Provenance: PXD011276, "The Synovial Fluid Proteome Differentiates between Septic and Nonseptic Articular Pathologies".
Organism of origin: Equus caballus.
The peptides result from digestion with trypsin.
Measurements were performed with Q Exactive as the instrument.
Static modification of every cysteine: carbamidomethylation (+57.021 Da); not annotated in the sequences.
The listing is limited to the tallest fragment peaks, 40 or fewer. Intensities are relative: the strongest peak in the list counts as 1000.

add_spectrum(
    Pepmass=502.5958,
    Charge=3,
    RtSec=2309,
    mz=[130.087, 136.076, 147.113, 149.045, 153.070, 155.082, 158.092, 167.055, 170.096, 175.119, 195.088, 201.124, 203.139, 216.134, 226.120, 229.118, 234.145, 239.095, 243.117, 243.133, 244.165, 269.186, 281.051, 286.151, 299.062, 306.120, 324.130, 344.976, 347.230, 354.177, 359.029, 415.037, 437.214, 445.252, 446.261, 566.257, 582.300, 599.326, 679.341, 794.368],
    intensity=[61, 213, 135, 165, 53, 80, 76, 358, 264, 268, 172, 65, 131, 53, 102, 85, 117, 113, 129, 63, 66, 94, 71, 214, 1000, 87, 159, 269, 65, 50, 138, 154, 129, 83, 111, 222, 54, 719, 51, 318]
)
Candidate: HGELELDIPGAQAR [near certain, 99%]
PTMs: none; Calculated monoisotopic mass: 1504.7634 Da; Matched intensity: 37%; Bond coverage: 9 of 13; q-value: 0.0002; Taxon: Equus caballus; Precursor neutral mass: 1504.766 Da; Residues the ladder does not order: H1-G2, P9-G10, A11-A13
Matched peaks:
mz,ion
175.12,y1
445.25,y4
599.33,y6
195.09,b2
324.13,b3
437.21,b4
566.26,b5
679.34,b6
794.37,b7
158.09,y1-NH3
582.30,y6-NH3
306.12,b3-H2O
226.12,internal PGA
354.18,internal PGAQ